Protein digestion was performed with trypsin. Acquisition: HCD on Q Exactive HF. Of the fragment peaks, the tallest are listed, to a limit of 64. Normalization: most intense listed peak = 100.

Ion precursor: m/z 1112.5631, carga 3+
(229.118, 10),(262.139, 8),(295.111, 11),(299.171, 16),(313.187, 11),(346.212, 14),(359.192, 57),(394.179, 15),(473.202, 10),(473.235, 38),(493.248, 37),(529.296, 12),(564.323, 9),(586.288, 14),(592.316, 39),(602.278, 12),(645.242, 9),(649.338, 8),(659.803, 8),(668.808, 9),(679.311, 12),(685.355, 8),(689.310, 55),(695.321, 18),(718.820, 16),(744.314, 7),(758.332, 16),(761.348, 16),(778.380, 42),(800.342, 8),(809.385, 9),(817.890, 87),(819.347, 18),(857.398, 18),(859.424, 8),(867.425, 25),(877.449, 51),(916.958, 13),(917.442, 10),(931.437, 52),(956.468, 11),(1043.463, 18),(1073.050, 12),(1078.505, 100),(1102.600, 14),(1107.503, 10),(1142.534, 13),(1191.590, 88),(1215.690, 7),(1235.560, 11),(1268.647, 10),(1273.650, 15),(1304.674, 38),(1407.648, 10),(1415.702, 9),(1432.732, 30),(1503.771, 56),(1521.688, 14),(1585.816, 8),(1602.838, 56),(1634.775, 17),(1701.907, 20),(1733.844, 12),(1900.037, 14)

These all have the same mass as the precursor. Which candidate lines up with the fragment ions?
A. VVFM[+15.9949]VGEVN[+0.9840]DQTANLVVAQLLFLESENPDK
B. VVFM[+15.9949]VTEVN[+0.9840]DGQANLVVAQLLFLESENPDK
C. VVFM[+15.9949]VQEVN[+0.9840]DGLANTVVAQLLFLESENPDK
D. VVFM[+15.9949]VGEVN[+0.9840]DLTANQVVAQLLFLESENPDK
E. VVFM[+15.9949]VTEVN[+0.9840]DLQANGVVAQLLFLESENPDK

Best fit: A
Matched b and y fragment ions: 25 for A, 20 for B, 19 for C, 22 for D and 18 for E.

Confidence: good
Identified fragments:
mz,ion
229.12,internal EV
262.14,y2
295.11,internal FM[+15.9949]
299.17,internal ANL
313.19,internal AQL
346.21,b3
359.19,y3
394.18,internal VFM[+15.9949]
473.24,y4
493.25,b4
564.32,a5
592.32,b5
602.28,y5
649.34,b6
689.31,y6
778.38,b7
800.34,y7-18
877.45,b8
931.44,y8
1078.51,y9
1107.50,b10
1191.59,y10
1235.56,b11
1304.67,y11
1407.65,b13
1415.70,y12-17
1432.73,y12
1503.77,y13
1521.69,b14
1585.82,y14-17
1602.84,y14
1634.78,b15
1701.91,y15
1733.84,b16